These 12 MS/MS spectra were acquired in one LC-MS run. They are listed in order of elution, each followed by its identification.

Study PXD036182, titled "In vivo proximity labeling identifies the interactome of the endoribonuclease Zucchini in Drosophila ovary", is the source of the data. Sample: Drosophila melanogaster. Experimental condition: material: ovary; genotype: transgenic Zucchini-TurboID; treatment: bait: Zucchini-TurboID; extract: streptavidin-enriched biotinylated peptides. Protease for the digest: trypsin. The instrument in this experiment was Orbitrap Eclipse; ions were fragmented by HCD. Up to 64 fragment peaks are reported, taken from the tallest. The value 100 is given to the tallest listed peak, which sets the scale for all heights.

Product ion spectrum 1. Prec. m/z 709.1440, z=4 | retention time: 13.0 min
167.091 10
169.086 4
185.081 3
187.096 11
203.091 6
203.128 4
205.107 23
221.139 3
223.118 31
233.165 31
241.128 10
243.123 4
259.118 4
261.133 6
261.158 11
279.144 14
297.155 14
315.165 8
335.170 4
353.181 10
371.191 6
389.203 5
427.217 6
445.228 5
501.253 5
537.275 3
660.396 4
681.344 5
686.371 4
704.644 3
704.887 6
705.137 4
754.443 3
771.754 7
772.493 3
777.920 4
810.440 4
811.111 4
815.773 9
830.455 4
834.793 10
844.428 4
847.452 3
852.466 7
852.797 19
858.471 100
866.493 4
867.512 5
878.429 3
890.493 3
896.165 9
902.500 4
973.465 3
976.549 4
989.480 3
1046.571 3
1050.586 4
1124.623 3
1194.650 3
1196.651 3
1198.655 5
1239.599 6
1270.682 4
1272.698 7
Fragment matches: 844.43 (y7+); 973.47 (y8+ +E); 777.92 (y14++); 811.11 (y22+++); 834.79 (y23+++ +A); 896.17 (y25+++ +IA); 261.16 (b2+ +FI); 866.49 (b8+); 858.47 (b24+++); 233.17 (a2+); 704.64 (prec-H2O++++); 704.89 (prec-NH3++++); 705.14 (prec-NH3++++ M+1)
Matches:
#1 FIAAGRLHAKVDRVGGIVETNRPDNK - 90%
Monoisotopic mass: 2832.5471 Da; Share of listed intensity explained: 37%; Species: Drosophila melanogaster; Neutral mass: 2832.547 Da

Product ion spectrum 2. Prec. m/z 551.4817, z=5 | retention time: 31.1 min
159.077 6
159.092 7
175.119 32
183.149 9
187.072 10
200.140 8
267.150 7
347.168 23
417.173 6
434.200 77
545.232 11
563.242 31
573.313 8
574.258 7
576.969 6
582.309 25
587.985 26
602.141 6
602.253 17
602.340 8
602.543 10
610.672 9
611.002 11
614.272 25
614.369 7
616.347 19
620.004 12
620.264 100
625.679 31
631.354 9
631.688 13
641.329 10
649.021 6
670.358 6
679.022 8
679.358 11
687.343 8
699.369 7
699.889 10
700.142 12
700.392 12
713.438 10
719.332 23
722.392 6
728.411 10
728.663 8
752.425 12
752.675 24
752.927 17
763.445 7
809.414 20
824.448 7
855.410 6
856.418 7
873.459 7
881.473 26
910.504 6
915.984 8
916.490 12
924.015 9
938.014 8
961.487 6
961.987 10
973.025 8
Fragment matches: 175.12 (y1+ +R); 347.17 (y3+ +GD); 434.20 (y4+ +S); 563.24 (y5+ +E); 620.26 (y6+ +G); 719.33 (y7+ +V); 614.27 (b5+); 631.35 (b10++); 824.45 (b13++ +LC(cam)L); 881.47 (b14++ +N); 587.99 (b14+++); 938.01 (b15++ +I); 625.68 (b15+++); 679.02 (b16+++ +C(cam)); 417.17 (y4-NH3+); 545.23 (y5-H2O+); 602.25 (y6-H2O+); 159.08 (internal GE-CO); 187.07 (internal GE); 679.36 (b16+++ M+1)
Matches:
#1 NPMRDLHIRKLC(cam)LNIC(cam)VGESGDR - 99%
Monoisotopic mass: 2752.3683 Da; Share of listed intensity explained: 53%; Species: Drosophila melanogaster; Neutral mass: 2752.372 Da

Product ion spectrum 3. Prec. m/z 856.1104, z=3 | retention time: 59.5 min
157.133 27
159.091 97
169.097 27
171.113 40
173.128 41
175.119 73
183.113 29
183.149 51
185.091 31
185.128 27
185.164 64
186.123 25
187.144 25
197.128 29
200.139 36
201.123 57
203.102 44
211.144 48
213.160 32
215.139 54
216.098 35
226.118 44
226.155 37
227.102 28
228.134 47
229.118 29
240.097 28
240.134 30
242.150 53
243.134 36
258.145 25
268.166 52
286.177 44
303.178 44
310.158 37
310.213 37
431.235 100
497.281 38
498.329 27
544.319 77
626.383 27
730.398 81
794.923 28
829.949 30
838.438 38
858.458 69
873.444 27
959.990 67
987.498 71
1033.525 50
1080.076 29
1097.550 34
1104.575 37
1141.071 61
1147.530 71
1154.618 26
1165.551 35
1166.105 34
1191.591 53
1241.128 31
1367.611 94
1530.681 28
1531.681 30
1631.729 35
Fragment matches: 175.12 (y1+ +R); 303.18 (y2+ +Q); 431.24 (y3+ +Q); 544.32 (y4+ +L); 730.40 (y5+ +W); 858.46 (y6+ +Q); 987.50 (y7+ +E); 1147.53 (y8+ +C(cam)); 1367.61 (y10+ +GY); 1530.68 (y11+ +Y); 1631.73 (y12+ +T); 1141.07 (y18++); 1191.59 (y19++ +T); 185.13 (b2+ +LA); 286.18 (b3+ +T); 498.33 (b5+ +LV); 626.38 (b6+ +Q); 268.17 (b3-H2O+); 157.13 (a2+); 173.13 (internal VT-CO); 183.11 (internal VT-H2O); 183.15 (internal PL-CO); 185.16 (internal LV-CO); 187.14 (internal TL-CO); 197.13 (internal TL-H2O); 200.14 (internal VQ-CO); 201.12 (internal VT); 211.14 (internal PL); 213.16 (internal LV); 215.14 (internal TL); 226.12 (internal QP); 228.13 (internal VQ); 242.15 (internal LQ); 310.21 (internal PLV); 159.09 (immonium W); 1531.68 (y11+ M+1)
Matches:
#1 LATLVQPLVTYGYC(cam)EQWLQQR - 99%
Monoisotopic mass: 2565.3050 Da; Share of listed intensity explained: 66%; Species: Drosophila melanogaster; Neutral mass: 2565.309 Da

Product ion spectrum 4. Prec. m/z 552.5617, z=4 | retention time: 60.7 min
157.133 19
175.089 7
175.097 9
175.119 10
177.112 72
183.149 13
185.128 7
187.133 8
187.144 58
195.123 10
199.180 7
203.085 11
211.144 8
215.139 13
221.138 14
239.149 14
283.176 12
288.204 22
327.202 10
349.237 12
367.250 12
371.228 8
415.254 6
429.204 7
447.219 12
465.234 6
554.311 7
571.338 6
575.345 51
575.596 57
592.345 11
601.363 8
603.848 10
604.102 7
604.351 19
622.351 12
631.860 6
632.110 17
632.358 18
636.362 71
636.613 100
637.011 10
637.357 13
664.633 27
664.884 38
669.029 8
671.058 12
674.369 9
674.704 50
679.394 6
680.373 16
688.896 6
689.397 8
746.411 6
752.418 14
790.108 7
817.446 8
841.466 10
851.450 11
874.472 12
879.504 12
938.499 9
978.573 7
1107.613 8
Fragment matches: 680.37 (y6+); 879.50 (y8+ +AK); 978.57 (y9+ +V); 1107.61 (y10+ +E); 554.31 (y10++); 603.85 (y11++ +V); 688.90 (y13++ +AV); 841.47 (y16++ +ASF); 203.09 (b2+ +MA); 175.09 (a2+); 689.40 (y13++ M+1)
Matches:
#1 MALPIASFAVVEVAKPHLGEK - 90%
Monoisotopic mass: 2206.2184 Da; Share of listed intensity explained: 9%; Species: Drosophila melanogaster; Neutral mass: 2206.218 Da

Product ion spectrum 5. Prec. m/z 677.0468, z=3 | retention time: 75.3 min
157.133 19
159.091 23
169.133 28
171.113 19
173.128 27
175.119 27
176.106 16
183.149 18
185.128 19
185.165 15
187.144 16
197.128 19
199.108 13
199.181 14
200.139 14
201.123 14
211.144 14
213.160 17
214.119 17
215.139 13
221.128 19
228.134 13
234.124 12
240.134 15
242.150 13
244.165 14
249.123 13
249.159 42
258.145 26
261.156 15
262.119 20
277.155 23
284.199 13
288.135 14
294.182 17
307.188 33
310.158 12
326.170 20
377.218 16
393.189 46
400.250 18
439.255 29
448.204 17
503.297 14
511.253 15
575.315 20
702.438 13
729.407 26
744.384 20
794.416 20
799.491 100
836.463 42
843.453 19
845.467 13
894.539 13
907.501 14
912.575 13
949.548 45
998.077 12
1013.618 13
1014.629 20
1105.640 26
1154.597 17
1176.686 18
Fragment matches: 702.44 (y6+); 799.49 (y7+ +P); 400.25 (y7++); 912.58 (y8+ +L); 1013.62 (y9+ +T); 1176.69 (y10+ +Y); 277.16 (b2+ +IY); 511.25 (b4+ +YA); 249.16 (a2+)
Matches:
#1 IYYALTQYTLPLDLITK - 90%
Monoisotopic mass: 2028.1183 Da; Share of listed intensity explained: 19%; Species: Drosophila melanogaster; Neutral mass: 2028.119 Da

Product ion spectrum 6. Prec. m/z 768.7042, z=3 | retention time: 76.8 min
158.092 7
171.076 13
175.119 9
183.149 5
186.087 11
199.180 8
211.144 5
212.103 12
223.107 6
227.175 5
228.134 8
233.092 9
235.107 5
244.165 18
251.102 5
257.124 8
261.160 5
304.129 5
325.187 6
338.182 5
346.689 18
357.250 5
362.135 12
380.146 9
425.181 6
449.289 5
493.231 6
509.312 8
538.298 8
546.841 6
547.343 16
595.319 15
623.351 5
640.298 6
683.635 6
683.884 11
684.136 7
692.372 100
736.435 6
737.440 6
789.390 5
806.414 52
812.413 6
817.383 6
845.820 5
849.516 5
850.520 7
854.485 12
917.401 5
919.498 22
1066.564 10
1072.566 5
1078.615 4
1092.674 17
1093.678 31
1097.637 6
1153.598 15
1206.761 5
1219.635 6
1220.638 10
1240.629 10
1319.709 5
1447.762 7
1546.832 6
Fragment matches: 175.12 (y1+ +R); 338.18 (y2+ +Y); 538.30 (y4+ +SI); 595.32 (y5+ +G); 692.37 (y6+ +P); 346.69 (y6++); 806.41 (y7+ +N); 919.50 (y8+ +L); 1066.56 (y9+ +F); 1153.60 (y10+ +S); 1240.63 (y11+ +S); 251.10 (b2+ +YS); 380.15 (b3+ +E); 493.23 (b4+ +I); 640.30 (b5+ +F); 917.40 (b7+ +YN); 158.09 (y1-NH3+); 789.39 (y7-NH3+); 233.09 (b2-H2O+); 362.14 (b3-H2O+); 223.11 (a2+); 212.10 (internal NP); 228.13 (internal LN); 235.11 (internal FS); 261.16 (internal IF); 325.19 (internal LNP); 425.18 (internal FYN)
Matches:
#1 YSEIFYNFSSFLNPGSIYR - 99%
Monoisotopic mass: 2303.0899 Da; Share of listed intensity explained: 55%; Neutral mass: 2303.091 Da

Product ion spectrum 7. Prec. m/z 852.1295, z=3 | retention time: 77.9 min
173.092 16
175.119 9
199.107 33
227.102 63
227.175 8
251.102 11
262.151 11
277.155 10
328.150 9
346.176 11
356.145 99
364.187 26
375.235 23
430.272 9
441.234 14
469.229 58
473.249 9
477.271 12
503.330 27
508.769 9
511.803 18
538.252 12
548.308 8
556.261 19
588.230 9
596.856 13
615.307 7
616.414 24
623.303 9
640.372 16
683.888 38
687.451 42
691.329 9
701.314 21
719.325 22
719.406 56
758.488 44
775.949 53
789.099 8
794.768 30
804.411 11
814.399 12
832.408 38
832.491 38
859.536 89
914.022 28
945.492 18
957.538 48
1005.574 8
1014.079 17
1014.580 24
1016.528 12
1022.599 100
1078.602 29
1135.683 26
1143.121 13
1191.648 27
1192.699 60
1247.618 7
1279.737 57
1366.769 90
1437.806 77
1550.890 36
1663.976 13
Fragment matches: 175.12 (y1+ +R); 262.15 (y2+ +S); 375.24 (y3+ +L); 503.33 (y4+ +K); 616.41 (y5+ +L); 687.45 (y6+ +A); 758.49 (y7+ +A); 859.54 (y8+ +T); 430.27 (y8++); 1022.60 (y9+ +Y); 511.80 (y9++); 1135.68 (y10+ +L); 1192.70 (y11+ +G); 596.86 (y11++); 1279.74 (y12+ +S); 640.37 (y12++); 1366.77 (y13+ +S); 683.89 (y13++); 1437.81 (y14+ +A); 719.41 (y14++); 1550.89 (y15+ +L); 775.95 (y15++); 1663.98 (y16+ +L); 832.49 (y16++); 914.02 (y17++ +Y); 957.54 (y18++ +S); 1014.08 (y19++ +L); 1078.60 (y20++ +E); 1143.12 (y21++ +E); 1191.65 (y22++ +P); 794.77 (y22+++); 173.09 (b2+ +AT); 1005.57 (y9-NH3+); 623.30 (b6-H2O+); 199.11 (internal TP); 227.10 (internal PE); 227.18 (internal LL); 251.10 (internal SY); 277.16 (internal YL); 328.15 (internal TPE); 346.18 (internal LSY-H2O); 356.15 (internal PEE); 364.19 (internal LSY); 469.23 (internal PEEL); 477.27 (internal LSYL); 556.26 (internal PEELS); 719.33 (internal PEELSY); 1014.58 (y19++ M+1)
Matches:
#1 ATPEELSYLLASSGLYTAALKLSR - 99%
Monoisotopic mass: 2553.3690 Da; Share of listed intensity explained: 89%; Species: Drosophila melanogaster; Neutral mass: 2553.367 Da

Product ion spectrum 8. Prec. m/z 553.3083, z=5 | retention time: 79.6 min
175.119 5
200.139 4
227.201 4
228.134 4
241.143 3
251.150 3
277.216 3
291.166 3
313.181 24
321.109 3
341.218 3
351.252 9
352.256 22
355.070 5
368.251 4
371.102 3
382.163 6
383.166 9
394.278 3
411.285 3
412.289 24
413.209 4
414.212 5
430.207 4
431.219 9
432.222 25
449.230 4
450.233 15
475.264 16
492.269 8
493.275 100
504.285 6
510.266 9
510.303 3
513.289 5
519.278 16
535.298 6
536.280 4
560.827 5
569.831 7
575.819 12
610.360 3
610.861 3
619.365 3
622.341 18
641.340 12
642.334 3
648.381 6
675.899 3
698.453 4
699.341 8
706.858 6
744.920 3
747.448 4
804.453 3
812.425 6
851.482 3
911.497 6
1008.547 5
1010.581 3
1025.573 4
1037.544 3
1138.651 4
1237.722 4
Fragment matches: 175.12 (y1+ +R); 622.34 (y5+); 851.48 (y7+ +TK); 1037.54 (y9+ +DA); 519.28 (y9++); 575.82 (y10++ +L); 641.34 (y11++ +M); 706.86 (y12++ +M); 228.13 (b2+ +QV); 341.22 (b3+ +I); 1025.57 (b10+); 513.29 (b10++); 1138.65 (b11+ +L); 569.83 (b11++); 1237.72 (b12+ +V); 619.37 (b12++); 1008.55 (b10-NH3+); 504.29 (b10-H2O++); 560.83 (b11-H2O++); 610.36 (b12-H2O++); 200.14 (a2+); 610.86 (b12-H2O++ M+1)
Matches:
#1 QVIAVARTADLVLMMLDATKPNVHR - 99%
Monoisotopic mass: 2761.5095 Da; Share of listed intensity explained: 26%; Species: Drosophila melanogaster; Neutral mass: 2761.505 Da

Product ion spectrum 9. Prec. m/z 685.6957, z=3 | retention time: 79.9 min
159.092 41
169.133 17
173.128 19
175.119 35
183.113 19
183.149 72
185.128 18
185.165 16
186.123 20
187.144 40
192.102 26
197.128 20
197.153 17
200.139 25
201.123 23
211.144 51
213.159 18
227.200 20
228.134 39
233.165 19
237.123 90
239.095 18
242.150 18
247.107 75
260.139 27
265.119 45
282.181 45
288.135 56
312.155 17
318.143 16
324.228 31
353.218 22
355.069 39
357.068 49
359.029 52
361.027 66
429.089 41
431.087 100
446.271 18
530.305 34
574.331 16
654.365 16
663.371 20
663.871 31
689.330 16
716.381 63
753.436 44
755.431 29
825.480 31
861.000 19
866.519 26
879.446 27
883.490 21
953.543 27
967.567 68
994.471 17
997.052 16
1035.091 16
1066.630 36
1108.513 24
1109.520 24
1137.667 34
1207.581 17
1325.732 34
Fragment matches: 175.12 (y1+ +R); 530.31 (y4+ +NLQ); 716.38 (y5+ +W); 879.45 (y6+ +Y); 994.47 (y7+ +D); 1108.51 (y8+ +N); 1207.58 (y9+ +V); 265.12 (b2+ +TY); 247.11 (b2-H2O+); 237.12 (a2+); 324.23 (internal LPI); 159.09 (immonium W); 1109.52 (y8+ M+1)
Matches:
#1 TYLPILFVNDYWNLQR - 99%
Monoisotopic mass: 2054.0625 Da; Share of listed intensity explained: 25%; Species: Drosophila melanogaster; Neutral mass: 2054.065 Da
Likely interfering peptide: YTAPLAIGMAVTLGHLGTIR, 3+, precursor 685.72. Ions: 446.27 (y4+); 753.44 (y7+); 866.52 (y8+); 967.57 (y9+); 1066.63 (y10+); 1137.67 (y11+); 1325.73 (y13+)

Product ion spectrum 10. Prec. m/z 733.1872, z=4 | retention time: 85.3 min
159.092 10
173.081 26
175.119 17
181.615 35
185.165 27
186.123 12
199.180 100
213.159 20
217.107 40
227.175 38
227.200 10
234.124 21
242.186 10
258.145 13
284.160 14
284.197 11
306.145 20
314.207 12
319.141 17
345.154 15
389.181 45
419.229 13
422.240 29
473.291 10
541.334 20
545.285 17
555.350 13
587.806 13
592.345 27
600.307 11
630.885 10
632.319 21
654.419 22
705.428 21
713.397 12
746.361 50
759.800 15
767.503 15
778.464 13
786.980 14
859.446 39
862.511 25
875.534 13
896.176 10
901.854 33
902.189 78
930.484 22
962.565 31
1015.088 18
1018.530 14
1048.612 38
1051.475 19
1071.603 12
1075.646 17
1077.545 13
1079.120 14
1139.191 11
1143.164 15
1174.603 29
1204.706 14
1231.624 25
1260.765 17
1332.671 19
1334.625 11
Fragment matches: 422.24 (y3+ +FQK); 592.35 (y5+ +GI); 705.43 (y6+ +L); 875.53 (y8+ +GI); 962.57 (y9+ +S); 1075.65 (y10+ +L); 1260.77 (y12+ +GK); 630.89 (y12++); 786.98 (y15++ +QAL); 1015.09 (y20++); 1079.12 (y21++ +Q); 1143.16 (y22++ +K); 901.85 (y26+++); 227.18 (b2+ +LI); 314.21 (b3+ +S); 258.15 (y2-NH3+); 778.46 (y15-NH3++); 199.18 (a2+); 284.20 (internal GIL); 306.15 (internal SAF); 419.23 (internal ISAF); 902.19 (y26+++ M+1)
Matches:
#1 LISAFIKQGSAQIQALGKLSGILGIFQK - 90%
Monoisotopic mass: 2928.7164 Da; Share of listed intensity explained: 40%; Species: Drosophila melanogaster; Neutral mass: 2928.720 Da

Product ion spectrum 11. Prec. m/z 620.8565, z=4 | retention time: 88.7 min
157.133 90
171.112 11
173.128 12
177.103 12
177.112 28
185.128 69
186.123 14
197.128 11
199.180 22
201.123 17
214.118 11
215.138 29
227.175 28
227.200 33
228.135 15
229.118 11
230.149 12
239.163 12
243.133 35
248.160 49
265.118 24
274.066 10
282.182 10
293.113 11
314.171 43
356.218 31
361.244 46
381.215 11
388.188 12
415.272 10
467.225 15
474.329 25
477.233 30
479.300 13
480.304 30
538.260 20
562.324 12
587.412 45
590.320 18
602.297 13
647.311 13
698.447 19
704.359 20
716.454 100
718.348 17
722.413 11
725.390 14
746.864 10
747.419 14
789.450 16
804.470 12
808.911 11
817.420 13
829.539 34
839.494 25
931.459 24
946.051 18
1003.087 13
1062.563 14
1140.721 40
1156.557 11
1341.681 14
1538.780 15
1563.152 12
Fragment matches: 248.16 (y2+ +TK); 361.24 (y3+ +I); 474.33 (y4+ +L); 587.41 (y5+ +L); 716.45 (y6+ +E); 829.54 (y7+ +I); 415.27 (y7++); 1140.72 (y10+ +PTL); 839.49 (y15++); 946.05 (y17++ +NV); 185.13 (b2+ +AL); 314.17 (b3+ +E); 477.23 (b4+ +Y); 590.32 (b5+ +I); 704.36 (b6+ +N); 1538.78 (b14+); 230.15 (y2-H2O+); 698.45 (y6-H2O+); 157.13 (a2+); 562.32 (a5+); 171.11 (internal VA); 186.12 (internal NV-CO); 197.13 (internal TL-H2O); 199.18 (internal LI-CO); 201.12 (internal ID-CO); 214.12 (internal NV); 215.14 (internal TL); 227.18 (internal LI); 228.14 (internal IN); 229.12 (internal ID); 243.13 (internal LE); 265.12 (internal EY-CO); 293.11 (internal EY); 356.22 (internal LIE); 467.23 (internal IDHT)
Matches:
#1 ALEYINVAIDHTPTLIELLITK - 99%
Monoisotopic mass: 2479.3938 Da; Share of listed intensity explained: 70%; Species: Drosophila melanogaster; Neutral mass: 2479.397 Da

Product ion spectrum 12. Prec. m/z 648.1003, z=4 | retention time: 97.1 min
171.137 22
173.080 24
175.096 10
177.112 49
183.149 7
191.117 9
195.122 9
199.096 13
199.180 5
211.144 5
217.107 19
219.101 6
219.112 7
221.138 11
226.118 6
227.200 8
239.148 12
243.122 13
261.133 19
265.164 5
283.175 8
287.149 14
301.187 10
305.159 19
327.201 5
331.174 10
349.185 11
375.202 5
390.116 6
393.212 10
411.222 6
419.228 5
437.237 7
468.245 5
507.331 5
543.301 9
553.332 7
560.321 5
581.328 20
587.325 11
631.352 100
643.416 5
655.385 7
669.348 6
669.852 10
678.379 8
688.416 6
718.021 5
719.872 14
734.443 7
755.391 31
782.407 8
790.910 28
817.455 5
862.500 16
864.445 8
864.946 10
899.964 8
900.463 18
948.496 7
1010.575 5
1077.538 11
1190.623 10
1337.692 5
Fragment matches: 301.19 (y3+ +GPK); 560.32 (y5+ +MK); 688.42 (y6+ +K); 817.46 (y7+ +E); 948.50 (y8+ +M); 1077.54 (y9+ +E); 1190.62 (y10+ +I); 1337.69 (y11+ +F); 669.35 (y11++); 719.87 (y12++ +T); 755.39 (y13++ +A); 790.91 (y14++ +A); 864.45 (y15++ +F); 899.96 (y16++ +A); 226.12 (b3+ +AGP); 468.25 (b5+ +LE); 581.33 (b6+ +L); 678.38 (b7+ +P); 862.50 (b9+ +LA); 283.18 (y3-H2O+); 553.33 (a6+); 669.85 (y11++ M+1); 864.95 (y15++ M+1)
Matches:
#1 AGPLELPLAFAATFIEMEKMKGPK - 99%
Monoisotopic mass: 2588.3746 Da; Share of listed intensity explained: 31%; Species: Drosophila melanogaster; Neutral mass: 2588.372 Da